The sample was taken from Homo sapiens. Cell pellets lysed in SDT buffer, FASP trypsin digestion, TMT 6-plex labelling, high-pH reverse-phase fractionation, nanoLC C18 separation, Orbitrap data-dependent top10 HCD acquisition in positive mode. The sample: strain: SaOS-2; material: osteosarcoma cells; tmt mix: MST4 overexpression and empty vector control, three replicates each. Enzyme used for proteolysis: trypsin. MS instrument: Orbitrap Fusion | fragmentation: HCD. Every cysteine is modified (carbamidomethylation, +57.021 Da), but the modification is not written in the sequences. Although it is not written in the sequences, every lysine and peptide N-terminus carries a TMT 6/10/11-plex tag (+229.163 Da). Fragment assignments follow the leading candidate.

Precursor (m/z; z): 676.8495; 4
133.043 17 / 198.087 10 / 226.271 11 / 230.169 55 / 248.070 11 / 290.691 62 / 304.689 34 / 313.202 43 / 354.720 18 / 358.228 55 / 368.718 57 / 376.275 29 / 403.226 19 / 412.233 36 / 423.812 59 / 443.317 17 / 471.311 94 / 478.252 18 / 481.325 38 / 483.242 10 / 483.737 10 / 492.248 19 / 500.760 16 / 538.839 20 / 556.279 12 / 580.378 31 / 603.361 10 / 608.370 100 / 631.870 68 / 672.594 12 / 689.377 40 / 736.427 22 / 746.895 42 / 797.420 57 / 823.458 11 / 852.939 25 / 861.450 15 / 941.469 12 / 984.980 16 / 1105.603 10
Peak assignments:
133.04 immonium C(cam)
230.17 cleaved tag
248.07 int SC
304.69 b3 2+
358.23 b1
368.72 b4 2+
376.28 y1
403.23 b5-H2O 2+
412.23 b5 2+
423.81 y3 2+
443.32 a2
471.31 b2
481.33 y4 2+
483.24 b6-H2O 2+
483.74 b6-NH3 2+
492.25 b6 2+
538.84 y5 2+
556.28 b7 2+
580.38 a3
603.36 y6 2+
608.37 b3
631.87 y7 2+
672.59 p-NH3 4+
689.38 y8 2+
736.43 b4
746.90 y9 2+
797.42 y10 2+
823.46 b5
852.94 y11-NH3 2+
861.45 y11 2+
941.47 y12 2+
984.98 y13 2+
Best candidate: QLHQSCQTDDGEDDLKK (confident)
Chemical formula: C104[13C]12H189N28[15N]3O40S | Error: -2.0 ppm | Source protein: COP9 signalosome complex subunit 2 (COPS2, P61201) | Observed mass: 2703.369 Da | Order not fixed by the main ion series: L15-K16